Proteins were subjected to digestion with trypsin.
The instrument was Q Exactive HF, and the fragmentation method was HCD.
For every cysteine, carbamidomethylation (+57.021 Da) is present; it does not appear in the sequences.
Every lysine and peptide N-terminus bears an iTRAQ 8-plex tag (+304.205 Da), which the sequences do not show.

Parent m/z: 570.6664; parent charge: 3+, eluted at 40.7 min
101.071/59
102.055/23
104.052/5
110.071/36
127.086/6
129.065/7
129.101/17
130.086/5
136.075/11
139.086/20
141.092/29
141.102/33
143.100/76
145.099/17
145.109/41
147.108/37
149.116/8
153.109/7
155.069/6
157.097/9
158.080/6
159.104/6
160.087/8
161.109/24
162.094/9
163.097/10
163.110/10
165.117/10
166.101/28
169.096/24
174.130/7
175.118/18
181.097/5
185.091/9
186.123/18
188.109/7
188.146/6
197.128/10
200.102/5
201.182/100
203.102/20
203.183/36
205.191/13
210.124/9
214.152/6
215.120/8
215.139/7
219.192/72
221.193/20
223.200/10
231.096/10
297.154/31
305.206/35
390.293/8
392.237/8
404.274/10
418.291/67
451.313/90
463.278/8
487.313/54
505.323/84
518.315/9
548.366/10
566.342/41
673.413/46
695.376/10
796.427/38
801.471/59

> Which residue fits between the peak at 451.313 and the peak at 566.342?
The two peaks differ by 115.029; this matches aspartate (D), residue mass 115.027.

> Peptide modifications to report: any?
Modifications to report: none.

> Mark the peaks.
y1 +K (451.313), y2 +D (566.342), y3 +E (695.376), y4 +T (796.427), b1 +L (418.291), b2 +S (505.323), b4 +PA (673.413), b5 +Q (801.471), b2-H2O (487.313), a1 (390.293), int PAQ (297.154), imm. Q (101.071), imm. E (102.055)

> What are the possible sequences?
LSPAQITEDK - 99%

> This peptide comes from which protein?
Uncharacterized protein, isoform E (Sordl, B7Z0M7), residues 369 to 378 (shared; other genes: 1).

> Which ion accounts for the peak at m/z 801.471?
The peak at m/z 801.471 is assigned to b5, which represents the first 5 residues (LSPAQ), charge 1+.

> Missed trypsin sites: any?
Missed cleavages: none.

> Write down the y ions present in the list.
y1, y2, y3 and y4.